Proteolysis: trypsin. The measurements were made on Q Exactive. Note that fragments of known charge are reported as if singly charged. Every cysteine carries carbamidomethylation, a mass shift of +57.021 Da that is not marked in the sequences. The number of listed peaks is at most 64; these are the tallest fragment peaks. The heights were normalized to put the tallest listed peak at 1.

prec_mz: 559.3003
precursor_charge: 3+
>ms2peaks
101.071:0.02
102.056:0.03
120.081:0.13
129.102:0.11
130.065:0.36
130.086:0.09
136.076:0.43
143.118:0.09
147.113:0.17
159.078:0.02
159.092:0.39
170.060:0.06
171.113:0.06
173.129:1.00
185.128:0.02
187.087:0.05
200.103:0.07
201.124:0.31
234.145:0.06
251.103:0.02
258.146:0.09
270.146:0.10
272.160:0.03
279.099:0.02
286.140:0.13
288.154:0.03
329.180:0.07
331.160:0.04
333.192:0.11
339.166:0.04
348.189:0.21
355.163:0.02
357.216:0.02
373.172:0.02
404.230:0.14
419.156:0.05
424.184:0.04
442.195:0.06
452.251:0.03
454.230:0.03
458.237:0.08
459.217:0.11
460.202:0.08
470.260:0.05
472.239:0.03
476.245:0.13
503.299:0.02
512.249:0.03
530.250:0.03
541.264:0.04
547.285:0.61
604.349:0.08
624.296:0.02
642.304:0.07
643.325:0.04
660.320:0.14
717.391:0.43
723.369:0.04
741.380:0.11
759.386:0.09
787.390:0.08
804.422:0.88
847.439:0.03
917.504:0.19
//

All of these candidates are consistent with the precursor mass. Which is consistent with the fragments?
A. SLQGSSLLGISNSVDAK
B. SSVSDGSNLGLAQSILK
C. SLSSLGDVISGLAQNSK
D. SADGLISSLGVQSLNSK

C, SLSSLGDVISGLAQNSK. b and y ions matched: 3 for A, 1 for B, 12 for C and 4 for D.

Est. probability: 0.99
Peak labels:
m/z 101.07: imm. Q
m/z 129.10: y1-H2O
m/z 130.09: y1-NH3
m/z 143.12: internal LG-CO
m/z 147.11: y1
m/z 171.11: internal LG
m/z 173.13: a2
m/z 185.13: internal LA
m/z 200.10: internal AQ
m/z 201.12: b2
m/z 234.15: y2
m/z 258.15: internal SLG
m/z 270.15: b3-H2O
m/z 286.14: internal LGD
m/z 288.15: b3
m/z 329.18: internal SGLA
m/z 331.16: y3-NH3
m/z 348.19: y3
m/z 357.22: internal VISG
m/z 373.17: internal SLGD
m/z 458.24: y4-H2O
m/z 459.22: y4-NH3
m/z 470.26: b5-H2O
m/z 476.25: y4
m/z 530.25: y5-NH3
m/z 547.29: y5
m/z 642.30: b7-H2O
m/z 660.32: b7
m/z 717.39: y7
m/z 741.38: b8-H2O
m/z 759.39: b8
m/z 787.39: y8-NH3
m/z 804.42: y8
m/z 917.50: y9